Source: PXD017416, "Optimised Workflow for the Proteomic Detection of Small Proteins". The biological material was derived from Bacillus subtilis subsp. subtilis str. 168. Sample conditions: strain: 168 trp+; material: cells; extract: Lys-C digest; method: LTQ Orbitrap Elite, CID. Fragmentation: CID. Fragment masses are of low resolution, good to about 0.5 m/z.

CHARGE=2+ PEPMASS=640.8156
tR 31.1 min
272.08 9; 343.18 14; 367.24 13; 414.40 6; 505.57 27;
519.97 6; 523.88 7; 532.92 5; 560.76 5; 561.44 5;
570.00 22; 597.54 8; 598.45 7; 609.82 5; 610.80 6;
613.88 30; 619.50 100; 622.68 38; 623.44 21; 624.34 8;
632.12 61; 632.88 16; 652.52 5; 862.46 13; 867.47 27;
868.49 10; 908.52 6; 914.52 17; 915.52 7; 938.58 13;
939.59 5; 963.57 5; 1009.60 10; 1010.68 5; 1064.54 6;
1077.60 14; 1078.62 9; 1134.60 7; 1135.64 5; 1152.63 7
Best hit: [+43.0058]-VEAASQREYGK
Probability correct: 0.90
Chemical formula: C53H85N17O20 | Precursor mass error: +0.8 ppm | Matched intensity: 49% | Bonds covered: 8 of 10 | Observed mass: 1279.617 Da | Residues whose order the peaks leave open: S5-Q6, R7-E8
Ion assignments: 272.08 is b2, 343.18 is b3, 367.24 is y3, 414.40 is b4, 505.57 is y9^2, 570.00 is y10^2, 632.12 is precursor-H2O^2, 652.52 is y5, 867.47 is y7, 868.49 is y7 13C, 914.52 is b8, 915.52 is b8 13C, 938.58 is y8, 939.59 is y8 13C, 1009.60 is y9, 1010.68 is y9 13C, 1077.60 is b9, 1078.62 is b9 13C, 1134.60 is b10, 1135.64 is b10 13C